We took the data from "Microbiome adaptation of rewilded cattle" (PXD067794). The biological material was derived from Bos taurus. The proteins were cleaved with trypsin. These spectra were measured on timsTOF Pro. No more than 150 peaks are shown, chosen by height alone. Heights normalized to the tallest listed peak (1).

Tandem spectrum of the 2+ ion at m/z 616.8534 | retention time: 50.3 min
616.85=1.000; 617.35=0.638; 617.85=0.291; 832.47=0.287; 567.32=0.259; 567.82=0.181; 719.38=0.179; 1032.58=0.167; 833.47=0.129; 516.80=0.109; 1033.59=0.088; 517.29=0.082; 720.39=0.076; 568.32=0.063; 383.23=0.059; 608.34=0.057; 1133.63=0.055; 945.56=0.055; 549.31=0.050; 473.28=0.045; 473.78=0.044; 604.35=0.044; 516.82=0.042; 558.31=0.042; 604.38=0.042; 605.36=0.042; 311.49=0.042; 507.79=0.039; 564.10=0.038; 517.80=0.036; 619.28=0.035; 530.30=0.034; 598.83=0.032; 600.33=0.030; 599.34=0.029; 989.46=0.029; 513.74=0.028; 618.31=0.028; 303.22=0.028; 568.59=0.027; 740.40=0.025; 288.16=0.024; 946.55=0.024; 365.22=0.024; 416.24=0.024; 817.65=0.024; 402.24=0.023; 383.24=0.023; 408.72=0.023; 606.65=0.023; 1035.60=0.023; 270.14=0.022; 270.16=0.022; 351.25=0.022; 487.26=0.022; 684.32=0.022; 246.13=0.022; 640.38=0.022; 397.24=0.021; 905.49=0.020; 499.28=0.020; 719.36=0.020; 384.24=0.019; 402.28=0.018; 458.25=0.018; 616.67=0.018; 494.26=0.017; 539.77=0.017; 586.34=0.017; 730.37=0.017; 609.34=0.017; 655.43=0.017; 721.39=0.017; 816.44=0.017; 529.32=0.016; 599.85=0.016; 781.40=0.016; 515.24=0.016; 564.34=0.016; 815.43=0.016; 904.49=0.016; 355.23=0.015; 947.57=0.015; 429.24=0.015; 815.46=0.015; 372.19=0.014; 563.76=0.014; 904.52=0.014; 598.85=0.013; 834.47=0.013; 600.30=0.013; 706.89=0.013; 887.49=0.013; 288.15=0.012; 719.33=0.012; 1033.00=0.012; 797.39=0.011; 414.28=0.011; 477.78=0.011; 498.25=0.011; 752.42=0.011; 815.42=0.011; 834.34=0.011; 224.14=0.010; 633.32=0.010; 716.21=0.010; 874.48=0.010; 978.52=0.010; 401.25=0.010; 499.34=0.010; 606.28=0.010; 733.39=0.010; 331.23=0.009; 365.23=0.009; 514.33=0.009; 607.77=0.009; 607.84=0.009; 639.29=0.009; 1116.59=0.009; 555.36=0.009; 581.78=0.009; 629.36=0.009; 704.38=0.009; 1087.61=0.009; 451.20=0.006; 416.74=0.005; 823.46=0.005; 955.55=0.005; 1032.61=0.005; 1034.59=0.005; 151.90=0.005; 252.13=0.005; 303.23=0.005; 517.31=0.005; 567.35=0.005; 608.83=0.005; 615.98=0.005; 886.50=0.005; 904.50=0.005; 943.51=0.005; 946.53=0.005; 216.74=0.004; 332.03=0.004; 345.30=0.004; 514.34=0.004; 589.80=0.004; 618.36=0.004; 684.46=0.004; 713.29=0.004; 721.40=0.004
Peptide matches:
1) VTSILDW[Oxidation]VRK: highly likely, 90%
Chemical formula: C56H93N15O16
Calculated monoisotopic mass: 1231.6925 Da
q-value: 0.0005
Protein's organism: Bos taurus
Order not fixed by the main ion series: R9-K10
Marked peaks:
270.14: b3-H2O
288.15: b3
303.22: y2
383.23: b4-H2O
384.24: b4-H2O isotope
402.28: y3
416.74: y6++
429.24: internal-SILD
473.28: y7++
473.78: y7++ isotope
507.79: y8-H2O++
514.33: b5
516.80: y8++
517.31: y8++ isotope
558.31: y9-H2O++
567.32: y9++
567.82: y9++ isotope
568.32: y9++ 2nd isotope
604.35: y4
607.84: precursor-H2O++
608.34: precursor-NH3++
616.85: precursor++
617.35: precursor++ isotope
617.85: precursor++ 2nd isotope
618.36: precursor++ 3rd isotope
629.36: b6
719.38: y5
720.39: y5 isotope
721.39: y5 2nd isotope
815.43: y6-NH3
832.47: y6
833.47: y6 isotope
834.47: y6 2nd isotope
945.56: y7
946.55: y7 isotope
1032.58: y8
1033.59: y8 isotope
1034.59: y8 2nd isotope
1116.59: y9-NH3
1133.63: y9